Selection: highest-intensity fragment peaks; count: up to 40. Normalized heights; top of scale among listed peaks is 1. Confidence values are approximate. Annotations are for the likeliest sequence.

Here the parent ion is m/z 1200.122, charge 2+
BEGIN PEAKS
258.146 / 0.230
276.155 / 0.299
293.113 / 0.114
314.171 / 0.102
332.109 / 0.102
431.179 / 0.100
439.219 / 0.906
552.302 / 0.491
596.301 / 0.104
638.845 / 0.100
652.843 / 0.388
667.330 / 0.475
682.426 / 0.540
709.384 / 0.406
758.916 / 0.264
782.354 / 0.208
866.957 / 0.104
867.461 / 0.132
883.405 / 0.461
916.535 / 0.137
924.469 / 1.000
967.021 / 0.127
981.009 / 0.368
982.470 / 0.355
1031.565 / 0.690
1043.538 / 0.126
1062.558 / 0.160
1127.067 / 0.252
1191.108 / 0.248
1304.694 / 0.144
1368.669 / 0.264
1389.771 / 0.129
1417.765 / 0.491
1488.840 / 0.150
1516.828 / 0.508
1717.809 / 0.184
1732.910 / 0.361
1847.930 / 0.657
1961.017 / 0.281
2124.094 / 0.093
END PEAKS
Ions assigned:
- y2-H2O, 258.146
- y2, 276.155
- internal-YE, 293.113
- b3, 314.171
- internal-TDD, 332.109
- internal-VTDD, 431.179
- y3, 439.219
- y4, 552.302
- b10(2+), 596.301
- b11(2+), 652.843
- y5, 667.330
- b6, 682.426
- b12(2+), 709.384
- b13(2+), 758.916
- y6, 782.354
- b15(2+), 866.957
- b15(2+) 13C, 867.461
- y7, 883.405
- b8, 916.535
- b16(2+), 924.469
- b17(2+), 981.009
- y8, 982.470
- b9, 1031.565
- y17(2+), 1043.538
- b19(2+), 1127.067
- precursor-H2O(2+), 1191.108
- y11, 1368.669
- a12, 1389.771
- b12, 1417.765
- a13, 1488.840
- b13, 1516.828
- y14, 1717.809
- b15, 1732.910
- b16, 1847.930
- b17, 1961.017
- b18, 2124.094
Sequence: IAEVLRPHDC(cam)LIVTDDIYEK
Confidence: secure, 99%
Calculated mass: 2398.2202 Da; Cleavages seen: 14 of 19; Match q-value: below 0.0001; Protein match: Aminotransferase (MXAN_3386, Q1D6Z0); Location: 188-207; Species: Myxococcus xanthus; Observed mass: 2398.229 Da; Order not fixed by the main ion series: I1-E3, V4-R6, P7-H8

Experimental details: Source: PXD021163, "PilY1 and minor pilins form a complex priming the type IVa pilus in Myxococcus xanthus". Derived from Myxococcus xanthus DK 1622. Conditions of this sample: strain: DK1622 derivative. Digestion: trypsin. Instrument used: Q Exactive.